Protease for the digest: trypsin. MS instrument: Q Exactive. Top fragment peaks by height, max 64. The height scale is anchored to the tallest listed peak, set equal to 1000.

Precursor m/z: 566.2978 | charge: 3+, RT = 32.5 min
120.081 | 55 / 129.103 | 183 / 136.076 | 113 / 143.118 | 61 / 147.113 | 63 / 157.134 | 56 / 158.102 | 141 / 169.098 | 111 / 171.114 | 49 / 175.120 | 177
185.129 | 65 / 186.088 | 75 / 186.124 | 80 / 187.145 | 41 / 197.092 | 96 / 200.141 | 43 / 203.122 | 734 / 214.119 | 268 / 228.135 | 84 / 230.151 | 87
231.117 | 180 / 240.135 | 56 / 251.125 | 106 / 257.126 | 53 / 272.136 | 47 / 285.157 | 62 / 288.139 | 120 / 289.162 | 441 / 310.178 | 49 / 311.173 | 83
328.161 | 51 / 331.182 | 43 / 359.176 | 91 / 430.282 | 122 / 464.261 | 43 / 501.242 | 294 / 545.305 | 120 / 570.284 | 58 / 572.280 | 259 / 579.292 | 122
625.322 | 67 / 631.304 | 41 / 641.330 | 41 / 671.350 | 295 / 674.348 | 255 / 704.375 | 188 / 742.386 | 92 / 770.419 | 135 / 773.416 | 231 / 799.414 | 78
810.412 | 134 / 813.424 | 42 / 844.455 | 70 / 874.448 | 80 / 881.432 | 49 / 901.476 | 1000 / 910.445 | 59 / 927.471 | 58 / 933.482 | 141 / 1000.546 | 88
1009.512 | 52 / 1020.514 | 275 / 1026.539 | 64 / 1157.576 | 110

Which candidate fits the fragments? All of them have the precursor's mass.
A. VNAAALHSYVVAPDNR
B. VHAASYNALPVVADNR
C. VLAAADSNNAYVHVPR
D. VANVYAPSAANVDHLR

(A)
The matched b and y ions number 17 for A, 5 for B, 6 for C and 5 for D.

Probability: 99%
Peak annotations:
m/z 136.076: imm Y
m/z 143.118: internal VA-CO
m/z 157.134: internal AL-CO
m/z 169.098: internal AP
m/z 171.114: internal VA
m/z 175.120: y1
m/z 185.129: internal AL
m/z 186.088: internal NA
m/z 186.124: a2
m/z 197.092: b2-NH3
m/z 214.119: b2
m/z 251.125: y4 2+
m/z 257.126: internal NAA
m/z 272.136: y2-NH3
m/z 285.157: b3
m/z 289.162: y2
m/z 328.161: internal NAAA
m/z 501.242: y4
m/z 570.284: y10-H2O 2+
m/z 572.280: y5
m/z 579.292: y10 2+
m/z 671.350: y6
m/z 742.386: y14 2+
m/z 770.419: y7
m/z 799.414: y15 2+
m/z 910.445: b9-NH3
m/z 927.471: b9
m/z 933.482: y8
m/z 1009.512: b10-NH3
m/z 1020.514: y9
m/z 1026.539: b10
m/z 1157.576: y10